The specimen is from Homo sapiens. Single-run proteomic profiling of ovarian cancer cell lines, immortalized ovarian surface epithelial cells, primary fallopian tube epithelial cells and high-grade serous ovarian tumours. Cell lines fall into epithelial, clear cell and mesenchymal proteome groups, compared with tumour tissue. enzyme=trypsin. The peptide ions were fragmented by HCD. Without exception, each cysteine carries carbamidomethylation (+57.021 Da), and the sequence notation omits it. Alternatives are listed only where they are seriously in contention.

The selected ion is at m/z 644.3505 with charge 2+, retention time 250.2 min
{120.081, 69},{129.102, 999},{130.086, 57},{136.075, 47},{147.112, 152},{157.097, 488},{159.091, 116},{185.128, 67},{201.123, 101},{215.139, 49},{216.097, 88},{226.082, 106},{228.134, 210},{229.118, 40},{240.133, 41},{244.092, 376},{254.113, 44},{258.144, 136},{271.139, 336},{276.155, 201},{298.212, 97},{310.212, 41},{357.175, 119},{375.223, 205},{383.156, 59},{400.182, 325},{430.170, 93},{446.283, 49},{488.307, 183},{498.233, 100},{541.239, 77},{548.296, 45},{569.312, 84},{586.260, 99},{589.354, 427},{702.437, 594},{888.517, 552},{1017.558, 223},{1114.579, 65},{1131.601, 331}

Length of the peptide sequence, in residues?
The peptide has 10 residues.

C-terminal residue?
The residue is lysine (K).

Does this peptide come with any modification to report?
Yes, this peptide carries carbamylation on the N-terminus.

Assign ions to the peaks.
ion	m/z
y1 +K	147.112
y2 +E	276.155
y3 +V	375.223
y4 +L	488.307
y5 +T	589.354
y6 +L	702.437
y7 +W	888.517
y8 +E	1017.558
y9 +N	1131.601
b1 +[+43.0058]-I	157.097
b2 +N	271.139
b3 +E	400.182
b4 +W	586.260
y1-NH3	130.086
y2-H2O	258.144
y9-NH3	1114.579
b2-NH3	254.113
b3-NH3	383.156
a1	129.102
internal VE-CO	201.123
internal LT	215.139
internal NE-CO	216.097
internal NE-H2O	226.082
internal VE	229.118
internal NE	244.092
internal NEW	430.170
imm(W)	159.091

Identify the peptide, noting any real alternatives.
1. [+43.0058]-INEWLTLVEK: 99%

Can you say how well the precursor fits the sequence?
The m/z should be 644.3508 in theory, so the error is -0.5 ppm.

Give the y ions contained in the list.
y1, y2, y3, y4, y5, y6, y7, y8 and y9.